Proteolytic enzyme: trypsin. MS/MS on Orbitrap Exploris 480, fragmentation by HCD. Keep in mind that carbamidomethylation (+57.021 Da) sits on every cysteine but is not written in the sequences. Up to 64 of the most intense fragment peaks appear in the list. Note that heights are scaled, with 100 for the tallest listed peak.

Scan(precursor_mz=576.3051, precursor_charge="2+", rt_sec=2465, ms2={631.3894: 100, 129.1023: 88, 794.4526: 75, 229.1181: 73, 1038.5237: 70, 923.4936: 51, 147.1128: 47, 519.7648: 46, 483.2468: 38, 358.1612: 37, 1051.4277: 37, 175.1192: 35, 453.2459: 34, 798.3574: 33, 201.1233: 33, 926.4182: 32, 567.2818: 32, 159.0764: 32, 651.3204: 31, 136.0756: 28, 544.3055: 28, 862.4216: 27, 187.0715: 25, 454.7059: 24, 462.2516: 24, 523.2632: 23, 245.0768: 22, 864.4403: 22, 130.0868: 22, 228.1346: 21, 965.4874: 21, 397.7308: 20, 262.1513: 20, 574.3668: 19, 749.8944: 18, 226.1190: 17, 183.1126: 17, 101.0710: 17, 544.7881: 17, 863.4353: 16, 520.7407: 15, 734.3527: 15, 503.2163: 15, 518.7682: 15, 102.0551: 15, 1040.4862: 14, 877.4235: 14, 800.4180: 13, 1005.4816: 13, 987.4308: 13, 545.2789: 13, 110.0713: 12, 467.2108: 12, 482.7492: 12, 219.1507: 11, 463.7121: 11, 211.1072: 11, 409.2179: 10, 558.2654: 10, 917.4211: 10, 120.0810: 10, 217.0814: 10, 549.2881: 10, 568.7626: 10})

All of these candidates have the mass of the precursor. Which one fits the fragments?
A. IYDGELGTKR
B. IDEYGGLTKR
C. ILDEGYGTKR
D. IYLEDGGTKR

(B)

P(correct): 0.99
Ion assignments: 102.0551 (immonium E); 136.0756 (immonium Y); 175.1192 (y1); 201.1233 (a2); 211.1072 (b2-H2O); 217.0814 (DE-CO internal); 229.1181 (b2); 245.0768 (DE internal); 358.1612 (b3); 397.7308 (y7(2+)); 453.2459 (y8-H2O(2+)); 462.2516 (y8(2+)); 503.2163 (b4-H2O); 519.7648 (y9(2+)); 574.3668 (y5); 631.3894 (y6); 794.4526 (y7); 923.4936 (y8); 1038.5237 (y9)
Probable second peptide in the scan: LNQM(+15.99)QNFSR/2 at m/z 577.27, with 228.1346 (b2); 262.1513 (y2); 409.2179 (y3); 523.2632 (y4); 651.3204 (y5); 798.3574 (y6); 926.4182 (y7)